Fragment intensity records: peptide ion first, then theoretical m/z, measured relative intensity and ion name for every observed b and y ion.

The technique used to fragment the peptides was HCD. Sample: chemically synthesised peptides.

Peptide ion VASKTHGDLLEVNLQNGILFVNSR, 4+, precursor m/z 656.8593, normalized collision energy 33
171.113 11 b2
175.119 7 y1
258.145 1 b3
262.151 4 y2
311.669 2 y5++
376.194 13 y3
398.701 5 b8++
455.243 8 b9++
475.262 31 y4
487.287 1 b5
511.785 8 b10++
574.315 2 y10++
576.306 27 b11++
592.979 10 b17+++
622.331 65 y5
624.346 7 b6
625.841 17 b12++
681.368 1 b7
682.862 32 b13++
717.392 4 b20+++
735.415 100 y6
737.412 7 y13++
739.404 13 b14++
796.395 2 b8
803.433 5 b15++
848.499 8 y7
888.966 12 b17++
905.520 16 y8
909.479 6 b9
945.508 4 b18++
1019.563 24 y9
1022.563 8 b10
1147.622 3 y10
1151.605 8 b11
1250.674 5 b12
1364.717 2 b13
1477.801 3 b14

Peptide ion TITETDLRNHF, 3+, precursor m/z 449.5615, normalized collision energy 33
166.086 100 y1
215.139 19 b2
343.690 14 y5++
451.728 9 y7++
516.249 12 y8++
566.773 22 y9++
573.289 10 y4
686.373 31 y5
801.400 14 y6
902.448 31 y7

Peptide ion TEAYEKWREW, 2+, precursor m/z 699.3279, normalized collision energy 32
205.097 5 y1
231.098 100 b2
302.135 69 b3
402.711 6 y5++
465.198 8 b4
467.233 6 y6++
490.241 29 y3
532.762 8 b8++
548.764 32 y7++
584.283 79 y8++
594.241 3 b5
597.283 11 b9++
648.804 19 y9++
676.320 74 y4
722.336 2 b6
804.415 77 y5
908.415 3 b7
933.458 79 y6
1064.516 3 b8
1096.521 65 y7
1167.558 79 y8
1296.601 5 y9

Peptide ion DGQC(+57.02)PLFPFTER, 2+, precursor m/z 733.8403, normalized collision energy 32
173.056 7 b2
175.119 8 y1
301.114 25 b3
304.162 2 y2
405.209 3 y3
461.145 10 b4
503.771 4 y8++
552.278 2 y4
583.787 4 y9++
649.330 59 y5
796.399 23 y6
818.350 2 b7
909.483 8 y7
1006.536 100 y8
1166.566 15 y9

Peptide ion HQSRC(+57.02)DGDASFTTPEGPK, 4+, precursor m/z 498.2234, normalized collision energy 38
147.113 24 y1
244.166 22 y2
264.145 17 y5++
266.125 19 b2
301.187 63 y3
392.661 17 b6++
421.172 8 b7++
430.230 13 y4
478.686 94 b8++
514.204 51 b9++
527.282 100 y5
557.720 45 b10++
628.330 28 y6
631.254 6 b11++
729.378 22 y7
784.315 3 b6
956.364 17 b8
1027.401 6 b9
1114.433 3 b10